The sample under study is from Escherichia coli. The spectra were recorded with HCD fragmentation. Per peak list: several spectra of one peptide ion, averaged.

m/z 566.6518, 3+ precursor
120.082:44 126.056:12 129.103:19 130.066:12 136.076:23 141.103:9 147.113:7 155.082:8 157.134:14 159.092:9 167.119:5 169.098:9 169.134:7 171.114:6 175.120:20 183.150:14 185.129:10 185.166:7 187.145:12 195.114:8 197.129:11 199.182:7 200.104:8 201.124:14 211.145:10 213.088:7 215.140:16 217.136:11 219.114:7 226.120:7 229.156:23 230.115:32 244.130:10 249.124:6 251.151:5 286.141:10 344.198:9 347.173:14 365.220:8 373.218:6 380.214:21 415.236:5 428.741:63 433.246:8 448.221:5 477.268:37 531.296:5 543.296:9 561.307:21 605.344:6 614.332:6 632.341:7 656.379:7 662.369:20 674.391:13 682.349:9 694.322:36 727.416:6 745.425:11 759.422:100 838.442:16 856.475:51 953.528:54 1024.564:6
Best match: LTFAQIAPPPGSMVLR (99%)
Mods: none; Chemical formula: C78H128N20O20S; Backbone bonds with an ion: 10 of 15; Source protein: Cyclic di-GMP-binding protein (bcsB, P37652); Position in protein: 75-90; Species: Escherichia coli
Fragment ions: y7+ (759.422), y8++ (428.741), y9+ (953.528), y8+ (856.475), Imm-F (120.082), y9++ (477.268), b5+ (561.307), y7++ (380.214), y6+ (662.369), y1+ (175.120), b2+ (215.140), internal FAQ (347.173), internal IA-CO (157.134), b6+ (674.391), a2+ (187.145), b2-H2O+ (197.129), b7+ (745.425), internal IA (185.129), b5-H2O+ (543.296), internal AP-CO (141.103), internal AP (169.098), b3-H2O+ (344.198), internal AQ (200.104), b4+ (433.246), internal PG (155.082), internal PP (195.114), internal FA (219.114), b6-H2O+ (656.379), y10+ (1024.564), b7-H2O+ (727.416), internal TF (249.124), y5+ (605.344), b4-H2O+ (415.236), internal TFAQ (448.221), internal PP-CO (167.119)